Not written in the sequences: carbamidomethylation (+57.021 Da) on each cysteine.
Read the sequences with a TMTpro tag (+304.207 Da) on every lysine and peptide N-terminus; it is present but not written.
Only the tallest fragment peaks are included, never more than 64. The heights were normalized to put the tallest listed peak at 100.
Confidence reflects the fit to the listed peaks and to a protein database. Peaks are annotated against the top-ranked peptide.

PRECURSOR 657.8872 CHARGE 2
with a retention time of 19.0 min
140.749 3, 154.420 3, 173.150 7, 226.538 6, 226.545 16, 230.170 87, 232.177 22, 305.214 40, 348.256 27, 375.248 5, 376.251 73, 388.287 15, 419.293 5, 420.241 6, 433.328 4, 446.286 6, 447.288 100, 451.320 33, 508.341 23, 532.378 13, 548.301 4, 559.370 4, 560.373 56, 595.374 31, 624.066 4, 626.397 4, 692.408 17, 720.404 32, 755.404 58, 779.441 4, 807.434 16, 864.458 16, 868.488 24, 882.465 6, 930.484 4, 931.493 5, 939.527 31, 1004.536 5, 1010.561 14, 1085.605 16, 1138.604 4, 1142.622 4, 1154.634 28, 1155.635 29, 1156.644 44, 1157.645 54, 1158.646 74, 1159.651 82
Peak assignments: y(1) +K 451.320, y(2) +G 508.341, y(3) +S 595.374, y(4) +C 755.404, y(5) +I 868.488, y(6) +A 939.527, b(1) +A 376.251, b(2) +A 447.288, b(3) +I 560.373, b(4) +C 720.404, b(5) +S 807.434, b(6) +G 864.458, a(1) 348.256, a(2) 419.293, a(3) 532.378, a(4) 692.408, a(5) 779.441, cleaved tag 305.214
Possible peptides:
  AAICSGK, probability 99%
Chemical formula: C44[13C]14H101N11[15N]4O16S; Precursor error: -1.8 ppm; Measured neutral mass: 1313.760 Da; Residues whose order the peaks leave open: none

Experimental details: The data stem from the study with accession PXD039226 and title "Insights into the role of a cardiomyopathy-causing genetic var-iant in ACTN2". Derived from Mus musculus. Recorded for this sample: strain: C57BL/6J; material: embryonic heart ventricle; time: embryonic day 15.5; multiplexed genotypes: wild type and homozygous Actn2 p.Met228Thr (6 each). The enzyme used for digestion was trypsin. Mass spectrometer: Q Exactive HF.